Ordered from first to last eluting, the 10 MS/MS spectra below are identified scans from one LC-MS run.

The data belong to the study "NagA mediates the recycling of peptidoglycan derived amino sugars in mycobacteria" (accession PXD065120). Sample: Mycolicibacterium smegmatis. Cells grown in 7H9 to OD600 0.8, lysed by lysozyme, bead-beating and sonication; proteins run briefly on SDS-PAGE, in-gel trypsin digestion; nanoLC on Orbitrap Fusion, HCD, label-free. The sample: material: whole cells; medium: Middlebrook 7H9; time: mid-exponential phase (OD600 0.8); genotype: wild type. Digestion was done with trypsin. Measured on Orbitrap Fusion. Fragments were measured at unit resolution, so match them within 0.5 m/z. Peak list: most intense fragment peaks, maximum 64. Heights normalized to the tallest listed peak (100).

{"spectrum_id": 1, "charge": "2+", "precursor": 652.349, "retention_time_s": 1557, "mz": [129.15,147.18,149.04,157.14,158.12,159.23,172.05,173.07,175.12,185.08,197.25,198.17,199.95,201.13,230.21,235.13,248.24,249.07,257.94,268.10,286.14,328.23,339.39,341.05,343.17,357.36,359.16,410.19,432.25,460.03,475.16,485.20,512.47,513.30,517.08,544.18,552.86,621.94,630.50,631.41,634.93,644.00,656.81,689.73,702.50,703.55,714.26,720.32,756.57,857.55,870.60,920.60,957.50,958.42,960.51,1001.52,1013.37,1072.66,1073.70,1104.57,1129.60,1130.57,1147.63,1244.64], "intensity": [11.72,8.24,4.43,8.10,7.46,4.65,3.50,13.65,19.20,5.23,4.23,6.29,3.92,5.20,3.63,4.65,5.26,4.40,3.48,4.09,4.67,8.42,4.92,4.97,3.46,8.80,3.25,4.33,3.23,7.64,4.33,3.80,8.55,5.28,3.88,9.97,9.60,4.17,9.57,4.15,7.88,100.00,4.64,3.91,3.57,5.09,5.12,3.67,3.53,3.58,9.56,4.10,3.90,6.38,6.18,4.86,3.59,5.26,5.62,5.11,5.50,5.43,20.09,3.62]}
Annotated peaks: 175.12 = y1 +R, 720.32 = y7, 920.60 = y9 +TV, 1147.63 = y12 +GAV, 485.20 = b5, 328.23 = b7(2+) +VA, 756.57 = b8 +T, 870.60 = b9 +N, 157.14 = y1-H2O, 286.14 = y3-NH3, 702.50 = y7-H2O, 197.25 = b2-NH3, 268.10 = b3-NH3, 129.15 = a1
Shortlist:
- RGAVTVATNMAGR: 0.99
Monoisotopic mass: 1302.6827 Da | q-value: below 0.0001 | Species: Mycolicibacterium smegmatis

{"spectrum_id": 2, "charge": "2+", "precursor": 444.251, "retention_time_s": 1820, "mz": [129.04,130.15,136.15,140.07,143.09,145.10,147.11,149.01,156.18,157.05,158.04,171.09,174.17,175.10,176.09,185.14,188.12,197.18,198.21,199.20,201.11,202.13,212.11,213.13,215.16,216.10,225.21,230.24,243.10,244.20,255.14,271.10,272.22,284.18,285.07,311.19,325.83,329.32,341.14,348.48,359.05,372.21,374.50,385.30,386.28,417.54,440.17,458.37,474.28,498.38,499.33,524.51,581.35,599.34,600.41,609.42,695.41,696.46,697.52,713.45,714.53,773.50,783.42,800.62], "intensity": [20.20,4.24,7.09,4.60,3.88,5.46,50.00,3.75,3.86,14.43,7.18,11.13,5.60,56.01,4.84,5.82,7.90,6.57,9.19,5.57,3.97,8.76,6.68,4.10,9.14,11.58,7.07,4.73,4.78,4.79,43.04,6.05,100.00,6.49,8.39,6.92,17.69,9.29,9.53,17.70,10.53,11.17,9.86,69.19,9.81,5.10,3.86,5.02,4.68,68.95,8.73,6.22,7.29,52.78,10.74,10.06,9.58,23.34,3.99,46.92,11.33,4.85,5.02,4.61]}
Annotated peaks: 272.22 = y2 +PR, 385.30 = y3 +I, 498.38 = y4 +L, 599.34 = y5 +T, 713.45 = y6 +N, 800.62 = y7 +S, 255.14 = y2-NH3, 581.35 = y5-H2O, 783.42 = y7-NH3, 157.05 = b2-H2O, 271.10 = b3-H2O, 372.21 = b4-H2O, 147.11 = a2, 175.10 = y1 or b2, 695.41 = b7-H2O or y6-H2O, 696.46 = y6-NH3 or b7-NH3, 386.28 = y3 isotope, 499.33 = y4 isotope, 600.41 = y5 isotope, 714.53 = y6 isotope
Shortlist:
- SSNTLIPR: 0.99
Monoisotopic mass: 886.4872 Da | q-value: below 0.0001

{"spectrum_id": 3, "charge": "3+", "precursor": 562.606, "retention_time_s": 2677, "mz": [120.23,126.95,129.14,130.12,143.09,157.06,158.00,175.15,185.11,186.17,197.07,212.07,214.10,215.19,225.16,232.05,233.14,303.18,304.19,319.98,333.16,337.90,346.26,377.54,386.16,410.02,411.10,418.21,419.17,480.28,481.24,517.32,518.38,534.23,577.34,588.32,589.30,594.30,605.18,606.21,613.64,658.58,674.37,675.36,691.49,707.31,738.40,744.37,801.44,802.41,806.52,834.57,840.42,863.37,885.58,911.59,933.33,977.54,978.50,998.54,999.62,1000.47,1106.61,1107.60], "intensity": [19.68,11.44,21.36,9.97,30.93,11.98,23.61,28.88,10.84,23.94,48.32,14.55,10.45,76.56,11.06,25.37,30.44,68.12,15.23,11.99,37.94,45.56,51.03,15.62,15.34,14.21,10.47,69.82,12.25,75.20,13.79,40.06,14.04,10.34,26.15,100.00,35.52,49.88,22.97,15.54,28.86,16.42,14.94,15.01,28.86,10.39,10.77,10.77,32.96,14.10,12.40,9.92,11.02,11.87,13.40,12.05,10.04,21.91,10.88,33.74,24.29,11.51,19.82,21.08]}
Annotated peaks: 175.15 = y1 +R, 232.05 = y2 +G, 333.16 = y3 +T, 480.28 = y4 +F, 594.30 = y5 +N, 691.49 = y6 +P, 346.26 = y6(2+), 1106.61 = y10, 214.10 = y2-H2O, 674.37 = y6-NH3, 225.16 = b2-H2O, 863.37 = b8-H2O, 215.19 = a2, 120.23 = imm F, 481.24 = y4 isotope
Shortlist:
- EIAEHPFGNPNFTGR: 0.99
Monoisotopic mass: 1684.7958 Da | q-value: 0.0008 | Species: Mycolicibacterium smegmatis

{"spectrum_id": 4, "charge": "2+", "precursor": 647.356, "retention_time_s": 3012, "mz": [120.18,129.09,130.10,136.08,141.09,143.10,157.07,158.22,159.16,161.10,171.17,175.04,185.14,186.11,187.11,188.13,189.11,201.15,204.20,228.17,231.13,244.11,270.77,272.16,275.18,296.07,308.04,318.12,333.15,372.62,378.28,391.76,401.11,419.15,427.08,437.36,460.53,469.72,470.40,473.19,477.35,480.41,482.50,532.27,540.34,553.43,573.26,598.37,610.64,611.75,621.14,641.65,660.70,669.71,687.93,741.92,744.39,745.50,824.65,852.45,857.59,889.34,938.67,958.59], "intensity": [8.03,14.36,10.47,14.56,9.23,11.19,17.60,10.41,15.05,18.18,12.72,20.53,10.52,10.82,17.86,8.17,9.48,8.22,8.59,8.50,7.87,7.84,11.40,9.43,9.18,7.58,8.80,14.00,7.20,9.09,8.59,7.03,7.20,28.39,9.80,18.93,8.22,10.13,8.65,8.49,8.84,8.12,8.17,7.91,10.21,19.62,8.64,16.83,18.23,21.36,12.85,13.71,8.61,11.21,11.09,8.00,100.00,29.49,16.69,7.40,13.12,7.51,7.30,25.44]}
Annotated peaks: 275.18 = y2 +KK, 477.35 = y4 +SD, 744.39 = y7 +PGL, 857.59 = y8 +I, 958.59 = y9 +T, 553.43 = y10(2+) +F, 189.11 = b2 +TS, 437.36 = b4 +FT, 129.09 = y1-H2O, 171.17 = b2-H2O, 318.12 = b3-H2O, 419.15 = b4-H2O, 532.27 = b5-H2O, 161.10 = a2, 120.18 = imm F, 745.50 = y7 isotope
Shortlist:
- TSFTIPGLSDKK: 0.99
Monoisotopic mass: 1292.6976 Da | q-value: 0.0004 | Species: Mycolicibacterium smegmatis

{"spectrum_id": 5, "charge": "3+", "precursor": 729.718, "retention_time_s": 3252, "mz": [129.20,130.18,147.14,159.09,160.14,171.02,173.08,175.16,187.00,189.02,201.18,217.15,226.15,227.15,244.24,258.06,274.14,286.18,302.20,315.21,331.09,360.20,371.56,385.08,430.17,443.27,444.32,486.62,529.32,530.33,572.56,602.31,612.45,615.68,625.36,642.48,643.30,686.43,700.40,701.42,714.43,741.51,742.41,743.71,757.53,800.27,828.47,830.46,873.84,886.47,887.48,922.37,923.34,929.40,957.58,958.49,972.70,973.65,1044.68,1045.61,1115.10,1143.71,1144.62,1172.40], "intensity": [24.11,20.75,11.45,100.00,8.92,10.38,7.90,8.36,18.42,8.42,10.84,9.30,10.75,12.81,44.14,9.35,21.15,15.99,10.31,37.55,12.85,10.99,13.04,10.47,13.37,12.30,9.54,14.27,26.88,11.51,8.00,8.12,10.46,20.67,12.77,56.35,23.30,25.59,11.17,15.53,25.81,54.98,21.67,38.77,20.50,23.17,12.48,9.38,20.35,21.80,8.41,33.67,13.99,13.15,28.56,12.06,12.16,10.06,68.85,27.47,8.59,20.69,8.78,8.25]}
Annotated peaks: 147.14 = y1 +K, 244.24 = y2 +P, 443.27 = y4 +KA, 757.53 = y7 +SNL, 886.47 = y8 +E, 957.58 = y9 +A, 1143.71 = y10 +W, 572.56 = y10(2+), 430.17 = b4, 529.32 = b5 +V, 642.48 = b6 +L, 741.51 = b7 +V, 371.56 = b7(2+), 828.47 = b8 +S, 1044.68 = b10 +TD, 972.70 = b18(2+), 129.20 = y1-H2O, 315.21 = b3 or y3, 159.09 = imm W, 530.33 = b5 isotope, 643.30 = b6 isotope, 742.41 = b7 isotope, 887.48 = y8 isotope, 958.49 = y9 isotope, 1045.61 = b10 isotope, 1144.62 = y10 isotope
Shortlist:
- ARSDVLVSTDWAESNLKAPK: 0.99
Monoisotopic mass: 2186.1331 Da | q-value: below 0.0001 | Species: Mycolicibacterium smegmatis

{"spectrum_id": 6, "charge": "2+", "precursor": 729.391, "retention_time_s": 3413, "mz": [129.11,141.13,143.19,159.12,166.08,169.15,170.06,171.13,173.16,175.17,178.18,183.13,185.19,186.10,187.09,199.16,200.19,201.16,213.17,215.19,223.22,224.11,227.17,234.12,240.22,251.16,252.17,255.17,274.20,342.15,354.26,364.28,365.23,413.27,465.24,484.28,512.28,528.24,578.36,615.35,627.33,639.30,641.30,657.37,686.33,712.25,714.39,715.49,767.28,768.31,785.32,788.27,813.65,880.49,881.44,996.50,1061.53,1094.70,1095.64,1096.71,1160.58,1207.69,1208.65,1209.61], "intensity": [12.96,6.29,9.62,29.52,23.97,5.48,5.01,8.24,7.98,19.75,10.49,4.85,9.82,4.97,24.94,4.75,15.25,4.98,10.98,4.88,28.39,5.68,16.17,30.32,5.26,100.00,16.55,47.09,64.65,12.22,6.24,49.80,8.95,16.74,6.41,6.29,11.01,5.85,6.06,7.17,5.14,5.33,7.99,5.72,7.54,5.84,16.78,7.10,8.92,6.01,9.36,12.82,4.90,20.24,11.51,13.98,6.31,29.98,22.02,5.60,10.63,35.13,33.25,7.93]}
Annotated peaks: 175.17 = y1 +R, 274.20 = y2 +V, 639.30 = y5 +YSD, 767.28 = y6 +Q, 880.49 = y7 +L, 1094.70 = y9 +VD, 1207.69 = y10 +L, 251.16 = b2 +LH, 364.28 = b3 +L, 578.36 = b5 +VD, 223.22 = a2, 365.23 = b3 isotope, 881.44 = y7 isotope, 1095.64 = y9 isotope, 1208.65 = y10 isotope
Shortlist:
- LHLVDLQYSDVR: 0.99
Monoisotopic mass: 1456.7674 Da | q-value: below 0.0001 | Species: Mycolicibacterium smegmatis

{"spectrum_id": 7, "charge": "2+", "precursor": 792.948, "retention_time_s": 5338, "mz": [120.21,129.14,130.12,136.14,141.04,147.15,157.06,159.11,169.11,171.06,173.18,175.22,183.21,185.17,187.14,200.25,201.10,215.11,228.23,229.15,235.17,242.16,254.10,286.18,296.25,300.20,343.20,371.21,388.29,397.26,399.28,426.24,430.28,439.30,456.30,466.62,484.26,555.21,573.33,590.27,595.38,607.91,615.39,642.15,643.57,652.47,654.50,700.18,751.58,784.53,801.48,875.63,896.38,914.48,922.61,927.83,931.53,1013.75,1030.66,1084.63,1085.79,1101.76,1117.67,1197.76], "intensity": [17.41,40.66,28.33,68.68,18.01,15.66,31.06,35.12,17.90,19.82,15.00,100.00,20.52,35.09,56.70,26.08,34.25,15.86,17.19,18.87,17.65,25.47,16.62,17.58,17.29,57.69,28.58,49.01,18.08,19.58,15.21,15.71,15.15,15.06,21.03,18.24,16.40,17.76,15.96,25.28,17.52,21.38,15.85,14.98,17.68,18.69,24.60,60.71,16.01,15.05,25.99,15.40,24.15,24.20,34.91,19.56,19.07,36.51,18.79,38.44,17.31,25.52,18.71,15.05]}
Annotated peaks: 175.22 = y1 +R, 590.27 = y4 +QMR, 931.53 = y7 +LVE, 1030.66 = y8 +V, 1101.76 = y9 +A, 607.91 = y10(2+) +L, 643.57 = y11(2+) +A, 700.18 = y12(2+) +L, 187.14 = b2 +GE, 300.20 = b3 +L, 371.21 = b4 +A, 484.26 = b5 +L, 654.50 = b7 +AV, 573.33 = y4-NH3, 801.48 = y6-NH3, 1084.63 = y9-NH3, 1197.76 = y10-NH3, 169.11 = b2-H2O, 159.11 = a2, 343.20 = a4, 456.30 = a5, 1085.79 = y9-NH3 isotope
Shortlist:
- GELALAVLVEQMRR: 0.99
Monoisotopic mass: 1583.8817 Da | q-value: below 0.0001 | Species: Mycolicibacterium smegmatis

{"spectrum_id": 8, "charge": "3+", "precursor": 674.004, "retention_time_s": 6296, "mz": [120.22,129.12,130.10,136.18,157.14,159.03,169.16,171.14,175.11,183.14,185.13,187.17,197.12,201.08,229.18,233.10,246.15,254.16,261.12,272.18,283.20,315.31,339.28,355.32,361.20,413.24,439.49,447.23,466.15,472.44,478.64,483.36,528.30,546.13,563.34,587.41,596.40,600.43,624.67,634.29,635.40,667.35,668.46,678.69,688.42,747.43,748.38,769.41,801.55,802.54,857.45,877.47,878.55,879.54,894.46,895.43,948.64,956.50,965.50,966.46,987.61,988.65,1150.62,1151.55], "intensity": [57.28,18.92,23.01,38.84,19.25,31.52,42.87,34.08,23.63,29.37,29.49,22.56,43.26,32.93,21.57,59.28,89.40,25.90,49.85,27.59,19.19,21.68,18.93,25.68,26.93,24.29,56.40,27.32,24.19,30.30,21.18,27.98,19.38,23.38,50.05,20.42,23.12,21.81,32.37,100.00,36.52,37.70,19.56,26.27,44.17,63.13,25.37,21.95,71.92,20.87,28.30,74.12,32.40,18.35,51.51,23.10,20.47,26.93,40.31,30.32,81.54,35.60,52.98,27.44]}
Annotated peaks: 175.11 = y1 +R, 246.15 = y2 +A, 361.20 = y3 +D, 563.34 = y5 +SD, 634.29 = y6 +A, 747.43 = y7 +L, 894.46 = y8 +F, 965.50 = y9 +A, 483.36 = y9(2+), 171.14 = b2 +VA, 600.43 = b6, 857.45 = b9 +ISG, 956.50 = b10 +V, 478.64 = b10(2+), 528.30 = b11(2+) +V, 157.14 = y1-H2O, 229.18 = y2-NH3, 120.22 = imm F, 635.40 = y6 isotope, 748.38 = y7 isotope, 895.43 = y8 isotope, 966.46 = y9 isotope
Shortlist:
- VAQADDISGVVAFLASDDAR: 0.99
Monoisotopic mass: 2018.9909 Da | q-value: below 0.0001 | Species: Mycolicibacterium smegmatis

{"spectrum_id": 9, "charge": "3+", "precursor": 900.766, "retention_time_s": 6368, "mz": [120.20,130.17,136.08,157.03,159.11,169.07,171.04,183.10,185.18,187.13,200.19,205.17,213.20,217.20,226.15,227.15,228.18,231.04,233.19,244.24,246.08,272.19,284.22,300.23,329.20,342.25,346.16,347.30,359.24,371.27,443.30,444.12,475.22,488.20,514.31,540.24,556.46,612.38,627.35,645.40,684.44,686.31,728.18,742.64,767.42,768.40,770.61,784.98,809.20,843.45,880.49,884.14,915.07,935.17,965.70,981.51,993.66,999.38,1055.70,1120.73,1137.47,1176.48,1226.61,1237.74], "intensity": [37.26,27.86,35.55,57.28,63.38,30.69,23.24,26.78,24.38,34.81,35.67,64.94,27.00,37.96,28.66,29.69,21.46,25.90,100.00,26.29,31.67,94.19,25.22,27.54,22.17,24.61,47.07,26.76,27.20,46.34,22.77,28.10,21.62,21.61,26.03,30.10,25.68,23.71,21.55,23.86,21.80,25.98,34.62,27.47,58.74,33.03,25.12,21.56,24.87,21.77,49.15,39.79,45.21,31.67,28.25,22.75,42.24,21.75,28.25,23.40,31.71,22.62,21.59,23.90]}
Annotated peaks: 272.19 = y2 +PR, 371.27 = y3 +V, 767.42 = y7, 880.49 = y8 +L, 993.66 = y9 +L, 1237.74 = y11 +DE, 884.14 = y15(2+), 999.38 = y17(2+) +ET, 1055.70 = y18(2+) +L, 233.19 = b2 +TM, 346.16 = b3 +L, 157.03 = y1-H2O, 686.31 = b6-H2O, 205.17 = a2, 159.11 = imm W, 768.40 = y7 isotope
Shortlist:
- TMLMNLETLDWDDELLAGMHVPR: 0.99
Monoisotopic mass: 2699.2757 Da | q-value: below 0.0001 | Species: Mycolicibacterium smegmatis

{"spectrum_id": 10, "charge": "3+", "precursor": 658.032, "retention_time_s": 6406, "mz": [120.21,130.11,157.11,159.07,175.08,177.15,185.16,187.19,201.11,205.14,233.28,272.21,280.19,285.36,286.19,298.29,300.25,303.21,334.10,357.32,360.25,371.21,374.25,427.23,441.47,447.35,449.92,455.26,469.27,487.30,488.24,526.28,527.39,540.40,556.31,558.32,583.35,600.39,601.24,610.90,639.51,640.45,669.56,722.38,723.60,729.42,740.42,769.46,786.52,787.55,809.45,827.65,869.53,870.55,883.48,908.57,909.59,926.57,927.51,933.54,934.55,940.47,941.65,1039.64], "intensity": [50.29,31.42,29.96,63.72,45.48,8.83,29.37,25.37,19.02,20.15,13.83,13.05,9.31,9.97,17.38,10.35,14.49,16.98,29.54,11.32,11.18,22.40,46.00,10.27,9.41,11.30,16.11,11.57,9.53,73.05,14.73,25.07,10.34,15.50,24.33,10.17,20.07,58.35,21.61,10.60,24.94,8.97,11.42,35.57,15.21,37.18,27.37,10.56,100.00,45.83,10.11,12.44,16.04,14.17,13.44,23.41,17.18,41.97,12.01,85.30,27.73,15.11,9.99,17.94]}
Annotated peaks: 175.08 = y1 +R, 303.21 = y2 +Q, 374.25 = y3 +A, 487.30 = y4 +I, 600.39 = y5 +L, 729.42 = y6 +E, 786.52 = y7 +G, 933.54 = y8 +F, 455.26 = b4, 526.28 = b5 +A, 639.51 = b6 +L, 740.42 = b7 +T, 926.57 = b8 +W, 1039.64 = b9 +L, 157.11 = y1-H2O, 286.19 = y2-NH3, 469.27 = y4-H2O, 583.35 = y5-NH3, 769.46 = y7-NH3, 722.38 = b7-H2O, 427.23 = a4, 120.21 = imm F, 159.07 = imm W, 488.24 = y4 isotope, 527.39 = b5 isotope, 601.24 = y5 isotope, 640.45 = b6 isotope, 787.55 = y7 isotope, 927.51 = b8 isotope, 934.55 = y8 isotope
Shortlist:
- VFAHALTWLFGELIAQR: 0.99
Monoisotopic mass: 1971.0731 Da | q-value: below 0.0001